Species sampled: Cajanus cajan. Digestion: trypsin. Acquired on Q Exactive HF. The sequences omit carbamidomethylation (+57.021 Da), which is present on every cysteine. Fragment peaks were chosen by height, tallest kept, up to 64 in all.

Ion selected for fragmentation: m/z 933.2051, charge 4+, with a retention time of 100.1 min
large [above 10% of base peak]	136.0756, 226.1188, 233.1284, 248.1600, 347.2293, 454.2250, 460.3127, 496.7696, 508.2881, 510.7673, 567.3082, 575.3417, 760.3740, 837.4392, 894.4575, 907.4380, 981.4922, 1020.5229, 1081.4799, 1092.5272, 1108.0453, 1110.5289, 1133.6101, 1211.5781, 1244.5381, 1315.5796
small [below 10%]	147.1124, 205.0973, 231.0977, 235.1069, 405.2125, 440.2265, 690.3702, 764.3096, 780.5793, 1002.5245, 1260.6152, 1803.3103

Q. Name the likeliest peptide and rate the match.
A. GTLHVHDFIIPYEEKEASFYAATESGFDDLVTK, confident, 99%

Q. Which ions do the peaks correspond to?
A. 1133.6101 [b10+]; 981.4922 [y9+]; 1020.5229 [b9+]; 510.7673 [b9++]; 454.2250 [b8++]; 907.4380 [b8+]; 894.4575 [y8+]; 136.0756 [immonium Y]; 248.1600 [y2+]; 1110.5289 [y10+]; 1211.5781 [y11+]; 760.3740 [b7+]; 567.3082 [b10++]; 1092.5272 [y10-H2O+]; 837.4392 [y7+]; 347.2293 [y3+]; 508.2881 [b5+]; 575.3417 [y5+]; 460.3127 [y4+]; 205.0973 [GF internal]; 1002.5245 [b9-H2O+]; 231.0977 [TE internal]; 690.3702 [y6+]; 235.1069 [SF internal]; 147.1124 [y1+]